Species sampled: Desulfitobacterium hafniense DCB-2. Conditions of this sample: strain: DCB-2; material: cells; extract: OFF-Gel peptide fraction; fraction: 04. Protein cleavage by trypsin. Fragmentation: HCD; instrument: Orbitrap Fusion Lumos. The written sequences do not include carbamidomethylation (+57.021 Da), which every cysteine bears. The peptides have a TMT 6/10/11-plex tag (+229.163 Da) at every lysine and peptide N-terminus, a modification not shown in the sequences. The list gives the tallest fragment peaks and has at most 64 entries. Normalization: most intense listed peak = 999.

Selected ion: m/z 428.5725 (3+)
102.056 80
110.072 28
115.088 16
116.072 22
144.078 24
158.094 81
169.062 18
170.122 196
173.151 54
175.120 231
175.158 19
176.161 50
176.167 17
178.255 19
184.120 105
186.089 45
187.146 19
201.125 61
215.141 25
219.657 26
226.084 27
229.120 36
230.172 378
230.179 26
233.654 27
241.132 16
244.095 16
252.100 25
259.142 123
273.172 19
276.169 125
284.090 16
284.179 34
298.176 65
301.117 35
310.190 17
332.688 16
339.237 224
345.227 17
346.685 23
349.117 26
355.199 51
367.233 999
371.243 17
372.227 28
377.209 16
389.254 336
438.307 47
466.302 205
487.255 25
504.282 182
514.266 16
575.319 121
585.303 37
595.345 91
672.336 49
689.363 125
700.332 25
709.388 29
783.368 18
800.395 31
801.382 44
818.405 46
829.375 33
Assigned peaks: 175.120 y1; 276.169 y2; 389.254 y3; 504.282 y4; 575.319 y5; 689.363 y6; 818.405 y7; 367.233 b1; 184.120 b1^2; 466.302 b2; 233.654 b2^2; 595.345 b3; 298.176 b3^2; 709.388 b4; 355.199 b4^2; 158.094 y1-NH3; 259.142 y2-NH3; 371.243 y3-H2O; 372.227 y3-NH3; 487.255 y4-NH3; 672.336 y6-NH3; 800.395 y7-H2O; 801.382 y7-NH3; 346.685 b4-NH3^2; 339.237 a1; 438.307 a2; 186.089 int. NA; 187.146 int. LT-CO; 201.125 int. VE-CO; 215.141 int. LT; 226.084 int. EN-H2O; 229.120 int. VE; 244.095 int. EN; 301.117 int. NAD; 102.056 imm E; 110.072 imm H; 230.172 tag ion
ID: HVENADLTR
Est. probability: 0.99
Modified residues: only the fixed ones; Calculated monoisotopic mass: 1282.6833 Da; Precursor error: +9.7 ppm; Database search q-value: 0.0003; From protein: ABC transporter related (Dhaf_3134, B8G096); Residues: 231-239; Cleavage: one end was not made by the enzyme; Residues the ladder does not order: none